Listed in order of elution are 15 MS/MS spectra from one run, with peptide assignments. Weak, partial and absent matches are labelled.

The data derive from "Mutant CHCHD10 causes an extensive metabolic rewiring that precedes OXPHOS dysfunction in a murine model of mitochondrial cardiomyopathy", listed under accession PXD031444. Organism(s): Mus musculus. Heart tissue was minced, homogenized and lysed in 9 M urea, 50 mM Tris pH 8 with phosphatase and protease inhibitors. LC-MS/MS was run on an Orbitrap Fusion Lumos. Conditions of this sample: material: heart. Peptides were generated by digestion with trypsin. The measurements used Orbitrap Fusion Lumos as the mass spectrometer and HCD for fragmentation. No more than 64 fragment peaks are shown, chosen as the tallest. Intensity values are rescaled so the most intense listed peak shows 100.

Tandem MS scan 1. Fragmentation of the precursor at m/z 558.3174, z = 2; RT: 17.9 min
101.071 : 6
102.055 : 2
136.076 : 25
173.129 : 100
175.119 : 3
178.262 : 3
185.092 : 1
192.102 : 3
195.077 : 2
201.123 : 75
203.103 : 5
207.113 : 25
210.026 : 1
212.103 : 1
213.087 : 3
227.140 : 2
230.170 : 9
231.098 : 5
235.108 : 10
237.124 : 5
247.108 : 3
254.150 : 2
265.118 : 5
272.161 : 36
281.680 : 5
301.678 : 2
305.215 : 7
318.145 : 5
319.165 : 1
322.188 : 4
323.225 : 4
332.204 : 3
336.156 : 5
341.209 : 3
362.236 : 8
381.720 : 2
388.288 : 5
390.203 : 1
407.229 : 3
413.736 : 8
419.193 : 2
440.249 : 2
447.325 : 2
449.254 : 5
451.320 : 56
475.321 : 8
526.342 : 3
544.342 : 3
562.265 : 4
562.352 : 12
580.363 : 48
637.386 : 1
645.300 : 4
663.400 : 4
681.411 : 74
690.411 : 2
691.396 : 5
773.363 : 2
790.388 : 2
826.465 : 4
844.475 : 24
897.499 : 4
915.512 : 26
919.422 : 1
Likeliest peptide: TVAYTEK(tmtpro)
Certainty: confident
Elemental formula: C44[13C]7H83N9[15N]2O16; Explained intensity: 84%
Assigned peaks: imm E at 102.055, imm Y at 136.076, a2 at 173.129, b2 at 201.123, internal TE-CO at 203.103, internal AY-CO at 207.113, internal TE-H2O at 213.087, internal TE at 231.098, internal AY at 235.108, internal YT-CO at 237.124, internal YT-H2O at 247.108, b3-H2O at 254.150, internal YT at 265.118, b3 at 272.161, intact tag at 305.215, internal AYT-H2O at 318.145, internal AYT at 336.156, y4-H2O^2+ at 413.736, y5-H2O^2+ at 449.254, y1 at 451.320, y2-H2O at 562.352, y2 at 580.363, y3-H2O at 663.400, y3 at 681.411, y4-H2O at 826.465, y4 at 844.475, y5-H2O at 897.499, y5 at 915.512

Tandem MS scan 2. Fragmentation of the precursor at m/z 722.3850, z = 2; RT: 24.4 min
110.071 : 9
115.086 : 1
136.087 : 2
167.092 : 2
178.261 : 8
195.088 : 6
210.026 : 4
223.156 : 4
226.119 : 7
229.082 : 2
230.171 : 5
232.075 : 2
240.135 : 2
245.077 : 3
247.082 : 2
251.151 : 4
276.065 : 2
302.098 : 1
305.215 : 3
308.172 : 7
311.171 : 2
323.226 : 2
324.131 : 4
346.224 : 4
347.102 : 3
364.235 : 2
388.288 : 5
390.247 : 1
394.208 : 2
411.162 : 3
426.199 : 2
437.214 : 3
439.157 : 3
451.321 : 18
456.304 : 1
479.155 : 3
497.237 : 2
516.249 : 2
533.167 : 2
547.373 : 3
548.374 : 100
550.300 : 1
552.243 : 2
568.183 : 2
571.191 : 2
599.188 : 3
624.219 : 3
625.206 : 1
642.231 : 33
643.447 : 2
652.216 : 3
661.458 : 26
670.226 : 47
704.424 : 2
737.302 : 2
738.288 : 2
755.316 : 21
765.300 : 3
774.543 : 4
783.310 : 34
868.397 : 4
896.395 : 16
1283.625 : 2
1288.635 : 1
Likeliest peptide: AC(cam)DEGHIIPK(tmtpro)
Certainty: confident
Elemental formula: C56[13C]7H103N15[15N]2O19S; Explained intensity: 81%
Assigned peaks: imm H at 110.071, internal GH-CO at 167.092, internal GH at 195.088, internal HI-CO at 223.156, b2 at 232.075, internal DE at 245.077, internal HI at 251.151, internal C(cam)D at 276.065, internal DEG at 302.098, intact tag at 305.215, internal GHI at 308.172, internal EGH at 324.131, b3 at 347.102, internal HII at 364.235, internal EGHI at 437.214, internal DEGH at 439.157, y1 at 451.321, y5^2+ at 456.304, b5 at 533.167, y2 at 548.374, a6 at 642.231, y3-H2O at 643.447, b6-H2O at 652.216, y3 at 661.458, b6 at 670.226, a7 at 755.316, b7-H2O at 765.300, y4 at 774.543, b7 at 783.310, a8 at 868.397, b8 at 896.395

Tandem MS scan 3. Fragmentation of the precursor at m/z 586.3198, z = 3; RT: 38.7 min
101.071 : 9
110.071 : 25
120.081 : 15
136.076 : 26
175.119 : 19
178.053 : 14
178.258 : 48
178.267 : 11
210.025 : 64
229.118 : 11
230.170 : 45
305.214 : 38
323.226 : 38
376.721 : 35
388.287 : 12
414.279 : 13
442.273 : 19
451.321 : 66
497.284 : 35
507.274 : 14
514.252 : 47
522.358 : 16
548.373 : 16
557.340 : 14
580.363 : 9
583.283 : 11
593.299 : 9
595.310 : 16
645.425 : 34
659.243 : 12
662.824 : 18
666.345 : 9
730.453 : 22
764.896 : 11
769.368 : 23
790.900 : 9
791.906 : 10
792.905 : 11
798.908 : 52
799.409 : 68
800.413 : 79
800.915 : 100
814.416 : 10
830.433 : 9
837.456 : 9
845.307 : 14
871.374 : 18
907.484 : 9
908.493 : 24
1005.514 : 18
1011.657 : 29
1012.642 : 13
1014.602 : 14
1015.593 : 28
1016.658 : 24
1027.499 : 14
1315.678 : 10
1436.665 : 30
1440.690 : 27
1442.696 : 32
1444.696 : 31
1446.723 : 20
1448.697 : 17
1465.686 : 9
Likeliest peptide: (tmtpro)-HMGLFDHAAK(tmtpro) + a sodium ion in place of a proton (+21.982 Da) (site open)
Certainty: possible
Assigned peaks: imm H at 110.071, imm F at 120.081, intact tag at 305.214, a1 at 414.279, b1 at 442.273, y1 at 451.321, b6^2+ at 514.252, y2 at 522.358, y4 at 730.453, b6 at 1027.499, y9 at 1315.678

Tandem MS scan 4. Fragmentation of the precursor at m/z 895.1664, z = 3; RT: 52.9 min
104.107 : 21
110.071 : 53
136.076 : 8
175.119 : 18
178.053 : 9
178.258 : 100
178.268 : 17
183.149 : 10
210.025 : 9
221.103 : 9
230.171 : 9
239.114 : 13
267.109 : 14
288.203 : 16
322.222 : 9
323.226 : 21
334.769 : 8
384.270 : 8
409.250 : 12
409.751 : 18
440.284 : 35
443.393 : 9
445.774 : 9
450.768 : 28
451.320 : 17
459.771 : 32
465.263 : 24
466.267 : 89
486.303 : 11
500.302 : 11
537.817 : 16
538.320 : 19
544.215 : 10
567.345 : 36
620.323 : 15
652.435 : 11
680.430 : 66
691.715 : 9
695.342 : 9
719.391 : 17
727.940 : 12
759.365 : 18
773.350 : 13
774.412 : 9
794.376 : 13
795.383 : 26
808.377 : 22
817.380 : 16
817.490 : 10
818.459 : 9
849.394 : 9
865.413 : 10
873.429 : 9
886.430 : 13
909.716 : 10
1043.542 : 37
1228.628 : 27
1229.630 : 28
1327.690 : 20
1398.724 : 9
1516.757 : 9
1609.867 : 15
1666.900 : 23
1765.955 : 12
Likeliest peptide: (tmtpro)-YVIHTVGPIAVGQPTASQAAELR as its M+1 isotope
Certainty: probable
Elemental formula: C114[13C]7H197N31[15N]2O35; Explained intensity: 43%
Assigned peaks: imm H at 110.071, imm Y at 136.076, y1 at 175.119, y2 at 288.203, b4^2+ at 409.250, b4^2+ M+1 at 409.751, a1 at 440.284, b5-H2O^2+ at 450.768, b5^2+ at 459.771, b6-H2O^2+ at 500.302, b7^2+ at 537.817, b7^2+ M+1 at 538.320, b2 at 567.345, a3 at 652.435, b3 at 680.430, b11^2+ at 727.940, y7 at 774.412, b4 at 817.490, y10 at 1043.542, y12 at 1228.628, y12 M+1 at 1229.630, y13 at 1327.690, y14 at 1398.724

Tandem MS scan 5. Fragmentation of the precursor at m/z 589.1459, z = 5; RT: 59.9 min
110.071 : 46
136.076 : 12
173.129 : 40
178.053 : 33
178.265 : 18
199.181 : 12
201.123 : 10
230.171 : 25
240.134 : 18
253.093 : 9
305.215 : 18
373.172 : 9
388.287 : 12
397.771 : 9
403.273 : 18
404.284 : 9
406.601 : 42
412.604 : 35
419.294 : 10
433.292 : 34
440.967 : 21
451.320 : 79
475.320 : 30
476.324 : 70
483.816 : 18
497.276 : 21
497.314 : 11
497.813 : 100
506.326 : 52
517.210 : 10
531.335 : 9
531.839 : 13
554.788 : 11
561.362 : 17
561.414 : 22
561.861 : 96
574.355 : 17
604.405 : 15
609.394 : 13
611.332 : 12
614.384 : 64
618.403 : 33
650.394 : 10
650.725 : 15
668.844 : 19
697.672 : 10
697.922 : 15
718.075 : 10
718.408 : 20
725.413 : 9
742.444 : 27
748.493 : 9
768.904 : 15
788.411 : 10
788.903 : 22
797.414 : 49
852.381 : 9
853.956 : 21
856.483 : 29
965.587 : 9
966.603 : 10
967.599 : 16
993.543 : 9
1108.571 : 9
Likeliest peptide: K(tmtpro)GAEK(tmtpro)LLGSLDIDHNQYK(tmtpro)
Certainty: probable
Elemental formula: C113[13C]21H220N28[15N]6O38; Explained intensity: 51%
Assigned peaks: imm H at 110.071, imm Y at 136.076, internal SL-CO at 173.129, internal SL at 201.123, internal DH at 253.093, intact tag at 305.215, internal GSLD at 373.172, b6^3+ at 412.604, y1 at 451.320, y5^2+ at 497.276, y6^2+ at 554.788, b5^2+ at 561.861, b11^3+ at 574.355, b6-H2O^2+ at 609.394, y7^2+ at 611.332, y2 at 614.384, b6^2+ at 618.403, b13^3+ at 650.394, b13^3+ M+1 at 650.725, y8^2+ at 668.844, y3-NH3 at 725.413, y3 at 742.444, y10^2+ at 768.904, y11-H2O^2+ at 788.411, y11-NH3^2+ at 788.903, y11^2+ at 797.414, y12^2+ at 853.956, y4 at 856.483, y5 at 993.543, y6 at 1108.571

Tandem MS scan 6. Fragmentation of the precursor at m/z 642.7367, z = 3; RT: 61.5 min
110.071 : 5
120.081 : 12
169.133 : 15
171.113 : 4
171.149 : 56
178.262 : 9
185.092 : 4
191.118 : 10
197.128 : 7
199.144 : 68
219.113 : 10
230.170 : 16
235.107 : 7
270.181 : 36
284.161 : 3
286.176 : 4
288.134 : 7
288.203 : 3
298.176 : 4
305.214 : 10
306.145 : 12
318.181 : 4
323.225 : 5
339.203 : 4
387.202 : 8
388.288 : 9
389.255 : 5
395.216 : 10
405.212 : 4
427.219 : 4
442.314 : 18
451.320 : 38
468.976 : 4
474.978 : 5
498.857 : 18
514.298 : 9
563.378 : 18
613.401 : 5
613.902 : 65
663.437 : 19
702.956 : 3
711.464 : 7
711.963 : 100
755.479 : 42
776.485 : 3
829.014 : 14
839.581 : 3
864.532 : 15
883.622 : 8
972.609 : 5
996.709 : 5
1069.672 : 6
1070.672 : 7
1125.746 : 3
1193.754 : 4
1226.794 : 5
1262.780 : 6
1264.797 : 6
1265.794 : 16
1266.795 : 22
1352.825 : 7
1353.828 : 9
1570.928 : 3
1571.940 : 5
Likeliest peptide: VVAFSPVTELK(tmtpro)K(tmtpro)
Certainty: confident
Elemental formula: C78[13C]14H154N16[15N]4O23; Explained intensity: 76%
Assigned peaks: imm F at 120.081, internal PV-CO at 169.133, internal VA at 171.113, a2 at 171.149, internal SP at 185.092, internal AF-CO at 191.118, internal PV at 197.128, b2 at 199.144, internal AF at 219.113, internal FS at 235.107, b3 at 270.181, internal SPV at 284.161, internal AFS-H2O at 288.134, internal PVT at 298.176, intact tag at 305.214, internal AFS at 306.145, internal VAF at 318.181, internal VAFS at 405.212, internal PVTE at 427.219, y2^2+ at 442.314, y1 at 451.320, y3^2+ at 498.857, y4^2+ at 563.378, y5^2+ at 613.902, y6^2+ at 663.437, y7-H2O^2+ at 702.956, y7^2+ at 711.963, y8^2+ at 755.479, internal TELK(tmtpro) at 776.485, y9^2+ at 829.014, y10^2+ at 864.532, y2 at 883.622, internal PVTELK(tmtpro) at 972.609, y3 at 996.709, y4 at 1125.746, y5 at 1226.794

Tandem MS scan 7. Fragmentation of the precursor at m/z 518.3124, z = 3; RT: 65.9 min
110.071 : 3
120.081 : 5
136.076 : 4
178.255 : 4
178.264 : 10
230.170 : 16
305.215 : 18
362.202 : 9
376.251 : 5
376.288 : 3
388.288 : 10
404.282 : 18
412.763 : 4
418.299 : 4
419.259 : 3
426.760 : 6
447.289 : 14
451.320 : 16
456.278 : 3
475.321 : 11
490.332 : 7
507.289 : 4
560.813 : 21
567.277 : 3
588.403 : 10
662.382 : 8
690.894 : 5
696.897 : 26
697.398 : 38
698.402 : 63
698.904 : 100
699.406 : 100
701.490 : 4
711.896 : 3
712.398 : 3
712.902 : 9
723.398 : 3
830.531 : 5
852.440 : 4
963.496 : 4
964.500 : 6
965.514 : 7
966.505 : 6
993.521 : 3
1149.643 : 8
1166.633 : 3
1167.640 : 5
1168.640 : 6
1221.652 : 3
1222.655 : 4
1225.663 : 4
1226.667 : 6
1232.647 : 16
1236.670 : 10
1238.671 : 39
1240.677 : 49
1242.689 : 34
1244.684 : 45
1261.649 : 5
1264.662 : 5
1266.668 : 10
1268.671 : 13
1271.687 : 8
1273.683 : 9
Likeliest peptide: no reliable match

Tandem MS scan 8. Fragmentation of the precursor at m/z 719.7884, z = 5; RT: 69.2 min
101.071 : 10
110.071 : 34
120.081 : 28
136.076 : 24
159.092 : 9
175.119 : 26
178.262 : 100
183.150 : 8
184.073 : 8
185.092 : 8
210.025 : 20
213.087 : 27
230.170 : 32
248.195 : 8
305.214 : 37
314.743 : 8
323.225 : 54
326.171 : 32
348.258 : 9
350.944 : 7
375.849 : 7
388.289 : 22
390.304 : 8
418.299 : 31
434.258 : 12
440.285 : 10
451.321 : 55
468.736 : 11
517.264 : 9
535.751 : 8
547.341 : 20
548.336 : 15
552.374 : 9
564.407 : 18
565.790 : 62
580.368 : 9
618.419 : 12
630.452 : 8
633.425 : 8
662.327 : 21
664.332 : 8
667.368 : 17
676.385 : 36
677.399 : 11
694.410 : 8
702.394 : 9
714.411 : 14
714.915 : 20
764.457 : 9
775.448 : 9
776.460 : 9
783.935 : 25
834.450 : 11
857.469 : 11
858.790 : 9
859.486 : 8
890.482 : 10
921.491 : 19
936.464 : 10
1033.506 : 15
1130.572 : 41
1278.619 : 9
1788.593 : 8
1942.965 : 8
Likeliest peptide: (tmtpro)-EIEVDEK(tmtpro)DFQPSPDLIPPGPDVQHQR as its M+1 isotope
Certainty: probable
Elemental formula: C147[13C]14H251N37[15N]4O51; Explained intensity: 40%
Assigned peaks: imm Q at 101.071, imm H at 110.071, imm F at 120.081, y1 at 175.119, intact tag at 305.214, internal PDL at 326.171, b1 at 434.258, y8^2+ at 468.736, y9^2+ at 517.264, b2 at 547.341, y10^2+ at 565.790, y5 at 667.368, b3 at 676.385, b4 at 775.448, b8^2+ at 783.935, b9^2+ at 857.469, b5 at 890.482, b10^2+ at 921.491, y8 at 936.464, y9 at 1033.506, y10 at 1130.572

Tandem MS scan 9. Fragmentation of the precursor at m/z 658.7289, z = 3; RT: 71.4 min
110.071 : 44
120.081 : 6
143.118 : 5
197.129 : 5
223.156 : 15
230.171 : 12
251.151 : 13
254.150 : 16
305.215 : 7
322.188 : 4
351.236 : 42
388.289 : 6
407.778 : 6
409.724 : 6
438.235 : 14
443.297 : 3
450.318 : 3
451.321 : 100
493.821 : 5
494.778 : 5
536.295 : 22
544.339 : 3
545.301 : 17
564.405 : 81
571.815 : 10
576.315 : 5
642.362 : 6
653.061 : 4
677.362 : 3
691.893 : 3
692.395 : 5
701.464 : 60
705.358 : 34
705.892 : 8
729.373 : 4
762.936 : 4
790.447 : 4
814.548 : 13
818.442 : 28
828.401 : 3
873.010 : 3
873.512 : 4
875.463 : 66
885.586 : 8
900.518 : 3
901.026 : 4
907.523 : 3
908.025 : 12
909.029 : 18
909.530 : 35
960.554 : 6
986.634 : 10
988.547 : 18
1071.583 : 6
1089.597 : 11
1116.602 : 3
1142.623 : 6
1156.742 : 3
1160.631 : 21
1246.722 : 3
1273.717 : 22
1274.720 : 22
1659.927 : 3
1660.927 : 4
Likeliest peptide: APK(tmtpro)ISM(ox)PDLHLK(tmtpro)
Certainty: possible
Assigned peaks: imm H at 110.071, internal LH-CO at 223.156, internal LH at 251.151, intact tag at 305.215, y3^2+ at 351.236, y4^2+ at 407.778, y1 at 451.321, y2 at 564.405, b8-H2O^2+ at 571.815, internal PDLHL at 576.315, y3 at 701.464, b10^2+ at 705.892, y4 at 814.548, b8-H2O at 1142.623, b8 at 1160.631, b9 at 1273.717, b9 M+1 at 1274.720

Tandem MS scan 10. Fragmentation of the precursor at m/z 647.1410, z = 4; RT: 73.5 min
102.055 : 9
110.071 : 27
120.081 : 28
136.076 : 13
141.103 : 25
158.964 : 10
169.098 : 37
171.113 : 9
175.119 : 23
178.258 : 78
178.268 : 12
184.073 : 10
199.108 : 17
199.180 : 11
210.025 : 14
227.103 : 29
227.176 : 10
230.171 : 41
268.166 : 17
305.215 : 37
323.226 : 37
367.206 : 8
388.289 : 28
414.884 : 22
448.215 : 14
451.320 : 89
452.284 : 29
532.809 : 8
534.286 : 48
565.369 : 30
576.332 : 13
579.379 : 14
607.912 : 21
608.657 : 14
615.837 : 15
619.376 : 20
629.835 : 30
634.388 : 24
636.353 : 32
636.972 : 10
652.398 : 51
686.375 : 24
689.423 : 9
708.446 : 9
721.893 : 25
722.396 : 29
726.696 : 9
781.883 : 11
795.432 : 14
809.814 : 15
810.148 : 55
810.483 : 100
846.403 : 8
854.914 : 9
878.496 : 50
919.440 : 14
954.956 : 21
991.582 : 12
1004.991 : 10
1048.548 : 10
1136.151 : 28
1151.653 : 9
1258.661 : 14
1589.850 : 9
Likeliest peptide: (tmtpro)-RIESLN(-nh3)EEIAFLK(tmtpro)K(tmtpro)
Certainty: possible
Assigned peaks: imm E at 102.055, imm F at 120.081, intact tag at 305.215, y1 at 451.320, b5^2+ at 452.284, y5^2+ at 607.912, b8^2+ at 629.835, b9^2+ at 686.375, b10^2+ at 721.893, b10^2+ M+1 at 722.396, b11^2+ at 795.432, b8 at 1258.661, b11 at 1589.850

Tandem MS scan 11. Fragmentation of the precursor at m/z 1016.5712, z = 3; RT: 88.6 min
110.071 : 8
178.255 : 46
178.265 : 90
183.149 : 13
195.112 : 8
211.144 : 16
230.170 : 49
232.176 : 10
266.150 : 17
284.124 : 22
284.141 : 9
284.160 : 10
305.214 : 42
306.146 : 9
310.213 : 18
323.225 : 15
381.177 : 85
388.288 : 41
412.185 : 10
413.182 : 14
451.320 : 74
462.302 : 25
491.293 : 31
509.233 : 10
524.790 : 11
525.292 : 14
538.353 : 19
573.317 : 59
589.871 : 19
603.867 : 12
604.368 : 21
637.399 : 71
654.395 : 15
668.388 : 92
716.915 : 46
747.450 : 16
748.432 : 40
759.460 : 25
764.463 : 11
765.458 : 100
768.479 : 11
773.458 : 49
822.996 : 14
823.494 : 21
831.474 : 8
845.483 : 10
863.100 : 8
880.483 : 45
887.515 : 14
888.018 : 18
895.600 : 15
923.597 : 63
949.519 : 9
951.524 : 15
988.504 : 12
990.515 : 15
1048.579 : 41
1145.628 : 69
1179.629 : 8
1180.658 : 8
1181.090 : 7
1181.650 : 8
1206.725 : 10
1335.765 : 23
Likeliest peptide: (tmtpro)-WK(tmtpro)PWEPLVEEPPAN(deam)QWK(tmtpro)
Certainty: confident
Elemental formula: C127[13C]21H218N26[15N]6O36; Explained intensity: 72%
Assigned peaks: internal PL-CO at 183.149, internal PP at 195.112, internal PL at 211.144, internal PPA at 266.150, internal PAN(deam) at 284.124, internal PW at 284.141, intact tag at 305.214, internal PLV at 310.213, internal PPAN(deam) at 381.177, internal PAN(deam)Q at 412.185, internal PWE at 413.182, y1 at 451.320, b2^2+ at 462.302, b1 at 491.293, internal PPAN(deam)Q at 509.233, y6^2+ at 524.790, y6^2+ M+1 at 525.292, y7^2+ at 573.317, b4^2+ at 603.867, y2 at 637.399, b5^2+ at 668.388, b6^2+ at 716.915, y3-H2O at 747.450, y3-NH3 at 748.432, y3 at 765.458, b7^2+ at 773.458, b8^2+ at 822.996, b8^2+ M+1 at 823.494, internal K(tmtpro)PWE at 845.483, y4 at 880.483, b9^2+ at 887.515, b9^2+ M+1 at 888.018, a2 at 895.600, b2 at 923.597, y5 at 951.524, y6 at 1048.579, y7 at 1145.628, b4 at 1206.725, b5 at 1335.765

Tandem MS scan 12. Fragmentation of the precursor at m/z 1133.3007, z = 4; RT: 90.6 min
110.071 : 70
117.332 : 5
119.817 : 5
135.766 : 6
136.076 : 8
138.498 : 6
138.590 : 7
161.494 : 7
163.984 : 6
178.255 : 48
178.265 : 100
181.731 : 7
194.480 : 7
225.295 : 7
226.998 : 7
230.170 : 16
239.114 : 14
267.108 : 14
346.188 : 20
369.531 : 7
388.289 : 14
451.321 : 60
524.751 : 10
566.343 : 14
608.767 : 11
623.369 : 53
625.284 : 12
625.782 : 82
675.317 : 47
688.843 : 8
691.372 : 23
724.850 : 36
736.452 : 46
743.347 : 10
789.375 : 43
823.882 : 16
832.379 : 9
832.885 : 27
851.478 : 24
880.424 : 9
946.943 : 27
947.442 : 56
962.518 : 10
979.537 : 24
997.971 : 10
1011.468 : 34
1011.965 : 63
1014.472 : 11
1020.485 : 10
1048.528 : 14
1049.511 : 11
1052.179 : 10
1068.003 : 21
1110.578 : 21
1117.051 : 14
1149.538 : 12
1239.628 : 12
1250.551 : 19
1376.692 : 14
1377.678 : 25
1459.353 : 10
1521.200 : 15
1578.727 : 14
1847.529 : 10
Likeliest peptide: (tmtpro)-RDDNNESDVVESLDEIYHTGTFAQIHEMQDLGDK(tmtpro) as its M+1 isotope
Certainty: possible
Runners-up: (tmtpro)-RDDNNESDVVESLDEIYHTGTFAQ(deam)IHEMQDLGDK(tmtpro) (unlikely)
Either deamidation, or the instrument picked a heavier isotope.
Assigned peaks for the leading candidate: imm H at 110.071, imm Y at 136.076, internal HT at 239.114, internal HE at 267.108, b3^2+ at 346.188, y1 at 451.321, b6^2+ at 524.751, y2 at 566.343, y3 at 623.369, b8^2+ at 625.782, b9^2+ at 675.317, y9^2+ at 688.843, b3 at 691.372, b10^2+ at 724.850, y4 at 736.452, b11^2+ at 789.375, b12-H2O^2+ at 823.882, b12^2+ at 832.885, y5 at 851.478, b13-H2O^2+ at 880.424, b14^2+ at 946.943, b14^2+ M+1 at 947.442, y6-NH3 at 962.518, y6 at 979.537, b15^2+ at 1011.468, b15^2+ M+1 at 1011.965, b16^2+ at 1068.003, y7 at 1110.578, b17^2+ at 1149.538, y8 at 1239.628, b8 at 1250.551, y9 at 1376.692

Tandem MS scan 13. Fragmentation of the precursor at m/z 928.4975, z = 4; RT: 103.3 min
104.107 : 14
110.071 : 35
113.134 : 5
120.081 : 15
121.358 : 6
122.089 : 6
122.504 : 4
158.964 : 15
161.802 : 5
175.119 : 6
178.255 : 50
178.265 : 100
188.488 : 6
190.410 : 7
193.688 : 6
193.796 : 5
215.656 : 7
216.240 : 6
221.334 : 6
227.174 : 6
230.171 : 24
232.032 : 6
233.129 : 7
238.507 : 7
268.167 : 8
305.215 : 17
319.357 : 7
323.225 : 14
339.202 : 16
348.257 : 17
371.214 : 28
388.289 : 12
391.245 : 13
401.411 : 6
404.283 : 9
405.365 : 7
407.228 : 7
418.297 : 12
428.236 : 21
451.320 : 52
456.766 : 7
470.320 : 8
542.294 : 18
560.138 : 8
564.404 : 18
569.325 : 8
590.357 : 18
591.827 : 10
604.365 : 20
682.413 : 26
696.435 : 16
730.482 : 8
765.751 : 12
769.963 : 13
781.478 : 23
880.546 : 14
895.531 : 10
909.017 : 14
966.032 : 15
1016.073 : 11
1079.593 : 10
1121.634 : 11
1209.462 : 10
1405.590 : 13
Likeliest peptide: (tmtpro)-MK(tmtpro)VPDVLFYDNVQHMVVM(ox)EDMLK(tmtpro) as its M+1 isotope
Certainty: possible
Runners-up: (tmtpro)-MK(tmtpro)VPDVLFYDNVQHM(ox)VVMEDMLK(tmtpro) as its M+1 isotope (unlikely); (tmtpro)-MK(tmtpro)VPDVLFYDNVQHMVVMEDM(ox)LK(tmtpro) as its M+1 isotope (unlikely)
The fragments leave the site open.
Assigned peaks for the leading candidate: imm H at 110.071, imm F at 120.081, intact tag at 305.215, y1 at 451.320, y2 at 564.404, b5^2+ at 590.357, b7^2+ at 696.435, b14^3+ at 765.751, b8^2+ at 769.963, b10^2+ at 909.017, b11^2+ at 966.032, b13^2+ at 1079.593

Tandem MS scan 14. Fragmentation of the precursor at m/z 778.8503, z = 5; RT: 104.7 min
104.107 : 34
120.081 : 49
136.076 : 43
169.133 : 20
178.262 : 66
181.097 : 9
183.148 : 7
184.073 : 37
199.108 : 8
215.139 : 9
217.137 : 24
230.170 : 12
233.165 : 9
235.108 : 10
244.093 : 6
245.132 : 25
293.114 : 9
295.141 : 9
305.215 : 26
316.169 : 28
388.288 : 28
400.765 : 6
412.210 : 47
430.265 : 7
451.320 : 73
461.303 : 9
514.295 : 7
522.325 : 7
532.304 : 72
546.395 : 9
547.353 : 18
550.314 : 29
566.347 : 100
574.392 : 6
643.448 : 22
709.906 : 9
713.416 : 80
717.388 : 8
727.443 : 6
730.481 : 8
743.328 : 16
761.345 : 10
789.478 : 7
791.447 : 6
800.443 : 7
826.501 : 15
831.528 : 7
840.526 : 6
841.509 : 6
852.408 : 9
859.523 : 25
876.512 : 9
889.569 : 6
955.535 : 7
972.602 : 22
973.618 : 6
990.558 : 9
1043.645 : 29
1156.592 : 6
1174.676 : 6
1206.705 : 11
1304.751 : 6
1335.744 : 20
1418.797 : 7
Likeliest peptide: LMALSNEIK(tmtpro)NPTIPLK(tmtpro)SELAYEIFDK(tmtpro)
Certainty: probable
Elemental formula: C160[13C]21H296N34[15N]6O50S; Explained intensity: 47%
Assigned peaks: imm F at 120.081, imm Y at 136.076, a2 at 217.137, b2 at 245.132, intact tag at 305.215, b3 at 316.169, y1 at 451.320, internal PTIPL at 522.325, y2 at 566.347, internal PLK(tmtpro) at 643.448, b10^2+ at 709.906, y3 at 713.416, internal PLK(tmtpro)S at 730.481, internal NEIK(tmtpro) at 789.478, b12-NH3^2+ at 800.443, y4 at 826.501, internal PLK(tmtpro)SE at 859.523, y5 at 955.535, internal PLK(tmtpro)SEL at 972.602, b9 at 1304.751, b10 at 1418.797

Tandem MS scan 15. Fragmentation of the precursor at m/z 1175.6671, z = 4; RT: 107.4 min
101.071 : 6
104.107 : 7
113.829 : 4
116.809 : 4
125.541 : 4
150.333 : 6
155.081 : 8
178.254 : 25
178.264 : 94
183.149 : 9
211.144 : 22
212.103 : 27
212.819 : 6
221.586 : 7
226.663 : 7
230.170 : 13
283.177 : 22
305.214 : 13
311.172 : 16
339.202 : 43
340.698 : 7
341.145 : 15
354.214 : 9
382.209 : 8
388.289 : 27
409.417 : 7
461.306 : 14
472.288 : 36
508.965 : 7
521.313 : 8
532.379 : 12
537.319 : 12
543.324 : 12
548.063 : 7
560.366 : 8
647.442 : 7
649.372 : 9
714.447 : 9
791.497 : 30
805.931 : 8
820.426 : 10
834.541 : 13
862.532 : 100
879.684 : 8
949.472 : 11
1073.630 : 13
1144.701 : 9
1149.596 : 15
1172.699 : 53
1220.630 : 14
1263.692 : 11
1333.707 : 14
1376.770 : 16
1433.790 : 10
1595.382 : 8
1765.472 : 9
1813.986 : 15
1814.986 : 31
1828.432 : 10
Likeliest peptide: VK(tmtpro)TSAAPGGVPLQPQDLEFTK(tmtpro)LPNGLVIASLENYAPLSR
Certainty: probable
Elemental formula: C201[13C]14H350N50[15N]4O62; Explained intensity: 57%
Assigned peaks: imm Q at 101.071, internal PGG at 212.103, intact tag at 305.214, internal PGGV at 311.172, internal PLQ at 339.202, internal PQD at 341.145, internal LPNG at 382.209, y4 at 472.288, internal PGGVPL at 521.313, b2 at 532.379, b9^2+ at 537.319, y5 at 543.324, internal TK(tmtpro)L at 647.442, b5 at 791.497, y7 at 820.426, a6 at 834.541, b6 at 862.532, y8 at 949.472, b9 at 1073.630, a10 at 1144.701, y10 at 1149.596, b10 at 1172.699, y11 at 1220.630, y12 at 1333.707, y26^2+ at 1595.382, y17 at 1813.986, y17 M+1 at 1814.986